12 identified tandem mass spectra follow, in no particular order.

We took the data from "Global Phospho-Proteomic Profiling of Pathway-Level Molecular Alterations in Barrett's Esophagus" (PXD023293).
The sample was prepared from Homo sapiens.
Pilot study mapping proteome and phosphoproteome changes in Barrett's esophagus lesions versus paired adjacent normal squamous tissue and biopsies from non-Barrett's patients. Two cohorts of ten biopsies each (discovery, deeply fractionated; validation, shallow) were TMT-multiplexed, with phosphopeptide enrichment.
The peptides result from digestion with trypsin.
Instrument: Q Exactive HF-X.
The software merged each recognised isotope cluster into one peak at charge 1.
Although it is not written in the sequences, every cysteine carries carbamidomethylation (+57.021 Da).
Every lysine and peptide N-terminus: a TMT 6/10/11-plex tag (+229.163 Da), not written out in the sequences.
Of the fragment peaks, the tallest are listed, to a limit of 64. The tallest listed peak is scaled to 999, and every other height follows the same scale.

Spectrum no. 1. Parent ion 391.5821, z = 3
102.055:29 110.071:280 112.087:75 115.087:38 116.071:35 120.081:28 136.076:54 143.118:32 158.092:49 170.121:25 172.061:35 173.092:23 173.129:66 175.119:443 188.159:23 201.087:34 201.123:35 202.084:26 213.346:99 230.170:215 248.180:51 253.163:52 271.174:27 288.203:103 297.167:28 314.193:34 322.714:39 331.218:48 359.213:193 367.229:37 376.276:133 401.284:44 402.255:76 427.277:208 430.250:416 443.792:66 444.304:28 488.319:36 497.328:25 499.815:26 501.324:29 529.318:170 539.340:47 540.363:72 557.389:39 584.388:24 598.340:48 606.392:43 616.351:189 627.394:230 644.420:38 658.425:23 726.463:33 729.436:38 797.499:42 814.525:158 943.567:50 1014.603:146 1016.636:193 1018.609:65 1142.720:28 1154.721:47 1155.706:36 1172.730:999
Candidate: EAVSLLRR
Confidence: 99%
Peak labels:
immonium E 102.055
immonium R-NH3 112.087
y1-NH3 158.092
int(SL-CO) 173.129
y1 175.119
int(SL) 201.123
intact tag 230.170
y2-NH3 314.193
y5++ 322.714
y2 331.218
b1 359.213
a2 402.255
y3-NH3 427.277
b2 430.250
y3 444.304
b7++ 499.815
a3 501.324
b3 529.318
y4-NH3 540.363
y4 557.389
b4-H2O 598.340
b4 616.351
y5-NH3 627.394
y5 644.420
y6-NH3 726.463
b5 729.436
y7-NH3 797.499
y7 814.525
precursor 1172.730

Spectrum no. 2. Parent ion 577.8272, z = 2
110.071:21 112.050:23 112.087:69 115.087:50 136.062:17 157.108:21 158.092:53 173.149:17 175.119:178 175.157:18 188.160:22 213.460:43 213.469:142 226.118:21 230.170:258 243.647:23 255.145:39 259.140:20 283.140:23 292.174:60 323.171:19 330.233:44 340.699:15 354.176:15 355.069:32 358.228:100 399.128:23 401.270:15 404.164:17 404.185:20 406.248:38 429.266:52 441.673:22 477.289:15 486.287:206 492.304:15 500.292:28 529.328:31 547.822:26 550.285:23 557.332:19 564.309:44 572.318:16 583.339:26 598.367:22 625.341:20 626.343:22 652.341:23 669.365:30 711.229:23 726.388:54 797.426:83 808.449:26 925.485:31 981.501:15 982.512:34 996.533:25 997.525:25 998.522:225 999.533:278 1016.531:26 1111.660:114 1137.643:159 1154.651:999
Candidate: QAGPPQATR
Confidence: 99%
Peak labels:
immonium R-NH3 112.087
y1-H2O 157.108
y1-NH3 158.092
y1 175.119
int(AGP) 226.118
intact tag 230.170
y2-NH3 259.140
int(PPQ) 323.171
a1 330.233
b1 358.228
a2 401.270
b2 429.266
b3 486.287
y5 572.318
b4 583.339
y6-NH3 652.341
y6 669.365
y7 726.388
y8 797.426
b6 808.449
precursor 1154.651

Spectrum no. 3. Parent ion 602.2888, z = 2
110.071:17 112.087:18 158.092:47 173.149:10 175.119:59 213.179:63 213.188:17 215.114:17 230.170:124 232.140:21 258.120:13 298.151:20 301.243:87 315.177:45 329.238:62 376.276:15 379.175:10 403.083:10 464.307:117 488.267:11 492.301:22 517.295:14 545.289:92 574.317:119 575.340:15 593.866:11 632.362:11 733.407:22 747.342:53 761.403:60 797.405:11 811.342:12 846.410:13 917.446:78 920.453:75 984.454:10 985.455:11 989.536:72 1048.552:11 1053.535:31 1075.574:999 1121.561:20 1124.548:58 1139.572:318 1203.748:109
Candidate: VYM(+15.99)GEM(+15.99)GR
Confidence: 90%
Peak labels:
immonium R-NH3 112.087
y1-NH3 158.092
y1 175.119
y2-NH3 215.114
intact tag 230.170
y2 232.140
a1 301.243
y3-CH4SO 315.177
b1 329.238
y3 379.175
a2 464.307
b2 492.301
b3-CH4SO 575.340
b4-CH4SO 632.362
b5-CH4SO 761.403
y7-CH4SO 811.342

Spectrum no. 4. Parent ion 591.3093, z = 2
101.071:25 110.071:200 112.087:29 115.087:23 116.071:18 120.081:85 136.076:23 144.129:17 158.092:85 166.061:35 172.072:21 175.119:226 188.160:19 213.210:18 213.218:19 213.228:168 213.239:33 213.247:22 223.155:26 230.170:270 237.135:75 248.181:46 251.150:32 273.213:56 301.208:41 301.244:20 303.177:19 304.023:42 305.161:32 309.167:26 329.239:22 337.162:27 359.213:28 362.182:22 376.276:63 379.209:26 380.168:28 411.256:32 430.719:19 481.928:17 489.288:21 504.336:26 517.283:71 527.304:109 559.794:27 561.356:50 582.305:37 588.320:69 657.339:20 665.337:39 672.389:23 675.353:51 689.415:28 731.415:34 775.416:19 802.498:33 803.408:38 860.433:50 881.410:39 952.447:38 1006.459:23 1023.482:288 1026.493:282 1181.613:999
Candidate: ASEASQGFR
Confidence: 99%
Peak labels:
immonium Q 101.071
immonium R-NH3 112.087
immonium F 120.081
y1-NH3 158.092
y1 175.119
intact tag 230.170
a1 273.213
b1 301.208
y2-NH3 305.161
y3-NH3 362.182
y3 379.209
a3 489.288
b3 517.283
precursor-H2O++ 582.305
b4 588.320
b5-H2O 657.339
y6 665.337
b5 675.353
a6 775.416
b6 803.408
b7 860.433
y8 881.410
precursor 1181.613

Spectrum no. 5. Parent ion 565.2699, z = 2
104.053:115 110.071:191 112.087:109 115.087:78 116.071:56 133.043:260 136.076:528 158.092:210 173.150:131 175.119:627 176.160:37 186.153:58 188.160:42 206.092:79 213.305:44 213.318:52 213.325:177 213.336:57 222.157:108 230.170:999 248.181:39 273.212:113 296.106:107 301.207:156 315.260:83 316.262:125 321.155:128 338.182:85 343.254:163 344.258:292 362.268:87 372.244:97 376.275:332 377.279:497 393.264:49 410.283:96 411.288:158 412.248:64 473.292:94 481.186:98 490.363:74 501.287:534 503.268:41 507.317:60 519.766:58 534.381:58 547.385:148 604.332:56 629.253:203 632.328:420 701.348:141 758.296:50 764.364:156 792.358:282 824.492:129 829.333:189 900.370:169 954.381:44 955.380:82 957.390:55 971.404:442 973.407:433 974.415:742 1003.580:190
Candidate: AAEMCYR
Confidence: 98%
Peak labels:
immonium M 104.053
immonium R-NH3 112.087
immonium C(cam) 133.043
immonium Y 136.076
y1-NH3 158.092
y1 175.119
intact tag 230.170
a1 273.212
b1 301.207
y2-NH3 321.155
y2 338.182
b2 372.244
a3 473.292
y3-NH3 481.186
b3 501.287
a4 604.332
y4 629.253
b4 632.328
y5 758.296
a5 764.364
b5 792.358
y6 829.333

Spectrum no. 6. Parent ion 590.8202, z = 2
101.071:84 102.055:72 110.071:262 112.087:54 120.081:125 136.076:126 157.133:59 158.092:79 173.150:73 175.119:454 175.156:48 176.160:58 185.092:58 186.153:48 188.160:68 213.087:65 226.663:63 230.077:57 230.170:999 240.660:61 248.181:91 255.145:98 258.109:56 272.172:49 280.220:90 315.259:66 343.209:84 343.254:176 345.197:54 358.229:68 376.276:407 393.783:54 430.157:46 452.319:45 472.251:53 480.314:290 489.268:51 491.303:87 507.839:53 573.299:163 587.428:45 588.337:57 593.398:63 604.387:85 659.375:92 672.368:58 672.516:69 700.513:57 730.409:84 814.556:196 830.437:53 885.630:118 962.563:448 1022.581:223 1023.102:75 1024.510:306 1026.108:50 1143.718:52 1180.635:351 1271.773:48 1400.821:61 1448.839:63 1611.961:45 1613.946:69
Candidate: QMVAAFER
Confidence: 90%
Peak labels:
immonium Q 101.071
immonium E 102.055
immonium R-NH3 112.087
immonium F 120.081
y1-NH3 158.092
y1 175.119
intact tag 230.170
b1 358.229
b2 489.268
b3 588.337
b4 659.375
b5 730.409
precursor 1180.635

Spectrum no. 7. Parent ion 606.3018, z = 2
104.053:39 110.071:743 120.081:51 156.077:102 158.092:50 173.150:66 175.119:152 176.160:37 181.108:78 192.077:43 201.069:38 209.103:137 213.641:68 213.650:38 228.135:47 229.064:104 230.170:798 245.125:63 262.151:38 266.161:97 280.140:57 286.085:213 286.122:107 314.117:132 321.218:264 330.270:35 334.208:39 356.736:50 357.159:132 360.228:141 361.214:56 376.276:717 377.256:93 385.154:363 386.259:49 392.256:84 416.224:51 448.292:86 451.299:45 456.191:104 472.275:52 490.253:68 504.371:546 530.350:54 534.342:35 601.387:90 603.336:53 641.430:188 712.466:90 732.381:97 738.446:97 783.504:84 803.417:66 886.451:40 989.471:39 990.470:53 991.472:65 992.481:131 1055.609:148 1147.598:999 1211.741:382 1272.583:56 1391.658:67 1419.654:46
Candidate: MELEAM(+15.99)SR
Confidence: 90%
Peak labels:
immonium M 104.053
y1-NH3 158.092
y1 175.119
intact tag 230.170
y2-NH3 245.125
y2 262.151
b1 361.214
y4-CH4SO 416.224
b2 490.253
b3 603.336
b4 732.381
b5 803.417
b6-CH4SO 886.451

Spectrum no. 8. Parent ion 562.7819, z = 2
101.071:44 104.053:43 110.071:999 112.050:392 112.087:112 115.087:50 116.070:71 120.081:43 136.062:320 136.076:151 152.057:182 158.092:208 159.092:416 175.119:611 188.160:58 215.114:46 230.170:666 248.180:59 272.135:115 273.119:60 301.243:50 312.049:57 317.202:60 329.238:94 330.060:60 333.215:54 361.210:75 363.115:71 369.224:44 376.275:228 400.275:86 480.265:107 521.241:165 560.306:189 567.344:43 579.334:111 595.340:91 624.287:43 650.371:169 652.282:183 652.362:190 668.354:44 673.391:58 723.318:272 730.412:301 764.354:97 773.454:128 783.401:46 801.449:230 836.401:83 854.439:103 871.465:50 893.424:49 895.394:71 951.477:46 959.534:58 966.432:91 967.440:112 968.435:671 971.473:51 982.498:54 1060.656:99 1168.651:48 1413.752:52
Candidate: MCMALGGR
Confidence: 99%
Peak labels:
immonium M 104.053
immonium R-NH3 112.087
y1-NH3 158.092
y1 175.119
y2-NH3 215.114
intact tag 230.170
y3-NH3 272.135
a1 333.215
b1 361.210
int(CMA) 363.115
b2 521.241
a3 624.287
b3 652.282
b4 723.318
y7 764.354
b5 836.401
b6 893.424

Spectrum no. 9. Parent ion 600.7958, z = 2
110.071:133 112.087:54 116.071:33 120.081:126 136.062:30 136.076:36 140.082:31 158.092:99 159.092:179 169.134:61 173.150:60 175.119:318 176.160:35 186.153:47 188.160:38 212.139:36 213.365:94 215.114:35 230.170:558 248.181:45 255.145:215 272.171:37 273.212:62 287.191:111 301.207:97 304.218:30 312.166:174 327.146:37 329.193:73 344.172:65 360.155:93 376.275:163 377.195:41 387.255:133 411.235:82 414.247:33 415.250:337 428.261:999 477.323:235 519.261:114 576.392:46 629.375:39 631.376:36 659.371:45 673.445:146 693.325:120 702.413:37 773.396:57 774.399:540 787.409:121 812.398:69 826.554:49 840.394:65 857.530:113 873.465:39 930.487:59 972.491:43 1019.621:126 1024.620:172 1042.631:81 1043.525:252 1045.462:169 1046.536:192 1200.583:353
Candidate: SSDSSFWR
Confidence: 90%
Peak labels:
immonium R-NH3 112.087
immonium F 120.081
y1-NH3 158.092
immonium W 159.092
y1 175.119
intact tag 230.170
y2-NH3 344.172
b3 519.261
b5 693.325
a6 812.398
b6 840.394
precursor 1200.583

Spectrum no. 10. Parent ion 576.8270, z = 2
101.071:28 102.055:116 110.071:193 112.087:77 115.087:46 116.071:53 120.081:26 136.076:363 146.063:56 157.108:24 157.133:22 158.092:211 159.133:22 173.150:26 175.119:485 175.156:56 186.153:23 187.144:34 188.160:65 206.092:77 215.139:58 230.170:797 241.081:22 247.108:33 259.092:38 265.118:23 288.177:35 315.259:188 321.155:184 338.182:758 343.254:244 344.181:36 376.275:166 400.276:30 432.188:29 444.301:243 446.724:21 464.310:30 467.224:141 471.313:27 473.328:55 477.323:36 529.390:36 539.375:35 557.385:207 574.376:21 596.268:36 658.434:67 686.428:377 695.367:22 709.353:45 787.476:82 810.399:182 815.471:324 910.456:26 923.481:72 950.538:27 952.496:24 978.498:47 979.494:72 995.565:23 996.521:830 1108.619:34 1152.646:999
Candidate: ITLEEYR
Confidence: 99%
Peak labels:
immonium E 102.055
immonium R-NH3 112.087
immonium Y 136.076
y1-H2O 157.108
y1-NH3 158.092
y1 175.119
int(TL-CO) 187.144
int(TL) 215.139
intact tag 230.170
int(EE-H2O) 241.081
int(EE) 259.092
a1 315.259
y2-NH3 321.155
y2 338.182
b1 343.254
int(TLE) 344.181
b2 444.301
y3 467.224
a3 529.390
b3-H2O 539.375
b3 557.385
y4 596.268
a4 658.434
b4 686.428
y5 709.353
a5 787.476
y6 810.399
b5 815.471
precursor 1152.646

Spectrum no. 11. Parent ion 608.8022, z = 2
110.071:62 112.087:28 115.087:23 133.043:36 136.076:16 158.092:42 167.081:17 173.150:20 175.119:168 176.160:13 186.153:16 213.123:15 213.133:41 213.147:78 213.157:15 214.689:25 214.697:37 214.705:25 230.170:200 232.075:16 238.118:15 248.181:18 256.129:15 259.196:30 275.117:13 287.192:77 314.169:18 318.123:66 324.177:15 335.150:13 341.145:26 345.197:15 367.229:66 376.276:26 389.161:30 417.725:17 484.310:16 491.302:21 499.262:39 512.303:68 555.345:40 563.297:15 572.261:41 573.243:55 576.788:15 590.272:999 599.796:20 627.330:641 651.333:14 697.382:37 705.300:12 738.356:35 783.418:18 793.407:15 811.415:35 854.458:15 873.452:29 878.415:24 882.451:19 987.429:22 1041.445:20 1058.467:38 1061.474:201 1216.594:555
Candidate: GPQDPSACR
Confidence: 99%
Peak labels:
immonium R-NH3 112.087
immonium C(cam) 133.043
y1-NH3 158.092
y1 175.119
intact tag 230.170
int(AC) 232.075
int(PSA-H2O) 238.118
int(PSA) 256.129
a1 259.196
b1 287.192
y2-NH3 318.123
y2 335.150
int(PQD) 341.145
y3-NH3 389.161
a3 484.310
b3 512.303
y5-H2O 572.261
y5-NH3 573.243
y5 590.272
precursor-H2O++ 599.796
b4 627.330
y6 705.300
a6 783.418
b6-H2O 793.407
b6 811.415
a7 854.458
b7 882.451
precursor 1216.594

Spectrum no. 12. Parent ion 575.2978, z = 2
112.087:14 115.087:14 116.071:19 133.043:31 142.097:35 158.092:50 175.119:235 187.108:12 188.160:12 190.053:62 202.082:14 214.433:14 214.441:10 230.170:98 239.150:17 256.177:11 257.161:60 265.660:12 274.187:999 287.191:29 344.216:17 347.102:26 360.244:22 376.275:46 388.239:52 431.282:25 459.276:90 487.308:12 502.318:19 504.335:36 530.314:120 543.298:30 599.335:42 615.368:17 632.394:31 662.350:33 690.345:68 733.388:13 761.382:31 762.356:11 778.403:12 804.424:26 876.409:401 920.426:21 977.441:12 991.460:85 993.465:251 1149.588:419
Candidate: GTAACADVR
Confidence: 99%
Peak labels:
immonium R-NH3 112.087
immonium C(cam) 133.043
y1-NH3 158.092
y1 175.119
intact tag 230.170
y2-H2O 256.177
y2-NH3 257.161
y2 274.187
b1 287.191
int(CAD) 347.102
a2 360.244
b2 388.239
a3 431.282
b3 459.276
a4 502.318
b4 530.314
a5 662.350
b5 690.345
a6 733.388
b6 761.382
y7 762.356
b7 876.409
precursor 1149.588